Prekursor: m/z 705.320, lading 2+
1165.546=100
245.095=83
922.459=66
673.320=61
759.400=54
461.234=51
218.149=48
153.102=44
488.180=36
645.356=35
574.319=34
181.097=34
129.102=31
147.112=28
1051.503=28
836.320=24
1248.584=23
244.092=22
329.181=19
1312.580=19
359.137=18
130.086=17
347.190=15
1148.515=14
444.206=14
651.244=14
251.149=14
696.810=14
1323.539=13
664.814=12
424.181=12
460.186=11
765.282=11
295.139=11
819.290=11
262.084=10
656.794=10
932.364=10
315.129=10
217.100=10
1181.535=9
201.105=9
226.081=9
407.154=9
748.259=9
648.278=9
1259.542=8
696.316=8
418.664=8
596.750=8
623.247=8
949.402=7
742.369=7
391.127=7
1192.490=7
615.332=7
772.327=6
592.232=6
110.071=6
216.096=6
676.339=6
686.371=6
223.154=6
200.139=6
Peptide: PM(ox)NEYNALNEAK
Conf.: secure
Modifications: oxidation on M2 | Elemental formula: C59H92N16O22S | Calculated monoisotopic mass: 1408.6293 Da | Bond coverage: 11 of 11 | From protein: 45 kDa calcium-binding protein (SDF4, Q9BRK5) | Position in protein: 309-320 | Protein's organism: Homo sapiens
Annotation: 129.102 [y1-H2O], 130.086 [y1-NH3], 147.112 [y1], 181.097 [b2-CH4SO], 200.139 [y2-H2O], 216.096 [int NE-CO], 217.100 [a2], 218.149 [y2], 226.081 [int NE-H2O], 244.092 [int NE], 245.095 [b2], 262.084 [int M(ox)N], 295.139 [b3-CH4SO], 315.129 [int NEA], 329.181 [y3-H2O], 347.190 [y3], 359.137 [b3], 391.127 [int M(ox)NE], 407.154 [int NEY], 424.181 [b4-CH4SO], 444.206 [y4-NH3], 460.186 [a4], 461.234 [y4], 488.180 [b4], 574.319 [y5], 623.247 [a5], 645.356 [y6], 648.278 [y11-NH3++], 651.244 [b5], 656.794 [y11++], 673.320 [p-CH4SO++], 696.316 [p-H2O++], 696.810 [p-NH3++], 742.369 [y7-NH3], 748.259 [b6-NH3], 759.400 [y7], 765.282 [b6], 772.327 [b7-CH4SO], 819.290 [b7-NH3], 836.320 [b7], 922.459 [y8], 949.402 [b8], 1051.503 [y9], 1148.515 [y10-NH3], 1165.546 [y10], 1192.490 [b10], 1248.584 [y11-CH4SO], 1312.580 [y11]

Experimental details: Source organism: Homo sapiens. These are HCD spectra.